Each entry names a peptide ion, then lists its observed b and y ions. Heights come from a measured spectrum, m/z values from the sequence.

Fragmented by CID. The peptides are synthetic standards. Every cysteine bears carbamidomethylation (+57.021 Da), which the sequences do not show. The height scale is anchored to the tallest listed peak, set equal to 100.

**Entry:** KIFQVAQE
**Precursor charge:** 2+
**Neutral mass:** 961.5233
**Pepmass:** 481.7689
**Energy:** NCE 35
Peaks
148.060 ... 18% y1
242.186 ... 9% b2
259.160 ... 21% b4^2+
276.119 ... 32% y2
308.694 ... 2% b5^2+
344.213 ... 10% b6^2+
347.156 ... 59% y3
389.255 ... 23% b3
408.242 ... 26% b7^2+
446.225 ... 37% y4
517.313 ... 36% b4
574.283 ... 22% y5
616.382 ... 100% b5
687.419 ... 70% b6
721.352 ... 15% y6
815.477 ... 77% b7

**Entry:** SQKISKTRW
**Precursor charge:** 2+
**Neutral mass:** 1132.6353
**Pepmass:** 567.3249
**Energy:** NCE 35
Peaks
216.098 ... 17% b2
344.193 ... 13% b3
361.198 ... 7% y2
395.732 ... 2% y6^2+
457.277 ... 53% b4
459.780 ... 68% y7^2+
462.246 ... 19% y3
465.280 ... 45% b8^2+
523.809 ... 4% y8^2+
544.309 ... 11% b5
590.341 ... 16% y4
672.404 ... 5% b6
677.373 ... 100% y5
773.452 ... 3% b7
790.457 ... 76% y6
918.552 ... 27% y7

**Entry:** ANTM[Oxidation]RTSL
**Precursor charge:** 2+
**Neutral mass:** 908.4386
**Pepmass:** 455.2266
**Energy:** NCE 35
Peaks
186.087 ... 31% b2
219.134 ... 31% y2
287.135 ... 8% b3
362.687 ... 46% y6^2+
389.679 ... 69% b7^2+
419.708 ... 38% y7^2+
434.170 ... 15% b4
476.283 ... 23% y4
590.271 ... 15% b5
623.318 ... 31% y5
691.319 ... 38% b6
724.366 ... 100% y6
778.351 ... 38% b7

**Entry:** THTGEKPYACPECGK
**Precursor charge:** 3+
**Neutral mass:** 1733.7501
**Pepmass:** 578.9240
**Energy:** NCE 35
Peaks
239.114 ... 27% b2
295.634 ... 2% y5^2+
340.162 ... 4% b3
364.165 ... 6% y3
376.190 ... 2% b7^2+
492.699 ... 1% y8^2+
493.208 ... 3% y4
526.226 ... 2% b5
541.226 ... 10% y9^2+
573.256 ... 48% b10^2+
590.260 ... 13% y5
605.273 ... 5% y10^2+
654.321 ... 2% b6
669.794 ... 1% y11^2+
686.304 ... 3% b12^2+
698.305 ... 50% y12^2+
748.829 ... 100% y13^2+
750.291 ... 24% y6
751.373 ... 2% b7
794.830 ... 4% b14^2+
821.328 ... 6% y7
984.391 ... 2% y8
1081.444 ... 10% y9

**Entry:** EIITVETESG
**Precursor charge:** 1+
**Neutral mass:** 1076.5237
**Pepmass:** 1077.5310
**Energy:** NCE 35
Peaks
457.266 ... 2% b4
522.204 ... 5% y5
556.334 ... 15% b5
621.273 ... 5% y6
685.377 ... 23% b6
722.320 ... 13% y7
786.424 ... 23% b7
835.404 ... 10% y8
915.467 ... 78% b8
948.488 ... 2% y9
1002.499 ... 100% b9

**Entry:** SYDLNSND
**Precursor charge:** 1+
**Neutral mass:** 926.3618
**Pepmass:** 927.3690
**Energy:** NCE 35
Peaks
366.130 ... 21% b3
449.163 ... 38% y4
479.214 ... 18% b4
562.247 ... 15% y5
593.257 ... 69% b5
677.274 ... 56% y6
680.289 ... 54% b6
794.332 ... 100% b7
840.337 ... 4% y7

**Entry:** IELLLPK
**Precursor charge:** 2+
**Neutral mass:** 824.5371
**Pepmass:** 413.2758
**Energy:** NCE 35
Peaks
243.134 ... 47% b2
244.166 ... 15% y2
356.218 ... 10% b3
357.250 ... 11% y3
469.302 ... 5% b4
470.334 ... 14% y4
582.386 ... 4% b5
583.418 ... 100% y5
712.460 ... 18% y6

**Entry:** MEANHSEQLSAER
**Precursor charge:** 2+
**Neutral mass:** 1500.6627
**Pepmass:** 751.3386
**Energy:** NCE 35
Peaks
261.090 ... 6% b2
304.162 ... 3% y2
332.127 ... 5% b3
375.199 ... 7% y3
446.170 ... 5% b4
462.231 ... 27% y4
520.727 ... 3% b9^2+
528.757 ... 18% y9^2+
575.315 ... 18% y5
583.229 ... 26% b5
585.779 ... 17% y10^2+
621.297 ... 41% y11^2+
670.261 ... 11% b6
685.818 ... 12% y12^2+
703.373 ... 29% y6
799.304 ... 10% b7
832.416 ... 35% y7
919.448 ... 100% y8
927.362 ... 10% b8
1040.447 ... 16% b9
1056.507 ... 39% y9
1127.479 ... 4% b10
1170.550 ... 8% y10
1198.516 ... 2% b11
1241.587 ... 8% y11
1327.558 ... 10% b12

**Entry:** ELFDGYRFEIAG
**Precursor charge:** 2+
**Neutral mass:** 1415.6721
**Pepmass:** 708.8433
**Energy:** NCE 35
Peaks
243.134 ... 3% b2
260.160 ... 3% y3
390.202 ... 3% b3
441.211 ... 1% b7^2+
505.229 ... 3% b4
514.745 ... 2% b8^2+
536.271 ... 5% y5
562.251 ... 6% b5
579.267 ... 20% b9^2+
587.780 ... 7% y10^2+
635.809 ... 88% b10^2+
644.322 ... 2% y11^2+
671.327 ... 100% b11^2+
692.373 ... 12% y6
725.314 ... 3% b6
855.436 ... 3% y7
881.415 ... 7% b7
912.457 ... 8% y8
1027.484 ... 9% y9
1028.484 ... 7% b8
1157.526 ... 22% b9
1174.553 ... 8% y10
1270.610 ... 11% b10

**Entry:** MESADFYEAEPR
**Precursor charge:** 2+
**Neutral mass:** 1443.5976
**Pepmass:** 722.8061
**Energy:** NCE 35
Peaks
261.090 ... 22% b2
272.172 ... 62% y2
348.122 ... 10% b3
382.682 ... 5% y6^2+
401.214 ... 53% y3
419.159 ... 8% b4
456.217 ... 11% y7^2+
472.251 ... 38% y4
513.730 ... 7% y8^2+
534.186 ... 31% b5
549.249 ... 13% y9^2+
592.765 ... 22% y10^2+
601.294 ... 66% y5
657.286 ... 35% y11^2+
681.255 ... 51% b6
764.357 ... 100% y6
844.318 ... 50% b7
911.426 ... 55% y7
973.361 ... 26% b8
1026.453 ... 76% y8
1044.398 ... 24% b9
1097.490 ... 20% y9
1173.440 ... 40% b10
1184.522 ... 83% y10
1270.493 ... 3% b11
1313.564 ... 6% y11

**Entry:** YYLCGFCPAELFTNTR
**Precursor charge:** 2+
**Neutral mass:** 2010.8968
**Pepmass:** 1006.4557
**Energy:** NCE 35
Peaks
327.134 ... 5% b2
390.210 ... 4% y3
440.218 ... 3% b3
491.257 ... 19% y4
600.249 ... 6% b4
604.790 ... 2% y10^2+
638.326 ... 34% y5
657.270 ... 3% b5
751.410 ... 32% y6
786.850 ... 32% y13^2+
804.339 ... 25% b6
843.392 ... 45% y14^2+
880.452 ... 14% y7
924.924 ... 4% y15^2+
951.489 ... 5% y8
964.369 ... 32% b7
1048.542 ... 100% y9
1061.422 ... 1% b8
1132.459 ... 7% b9
1208.573 ... 68% y10
1261.502 ... 16% b10
1355.641 ... 12% y11
1374.586 ... 13% b11
1412.663 ... 35% y12
1521.654 ... 12% b12
1572.693 ... 12% y13
1622.702 ... 4% b13
1685.777 ... 3% y14
1736.745 ... 2% b14
1837.792 ... 2% b15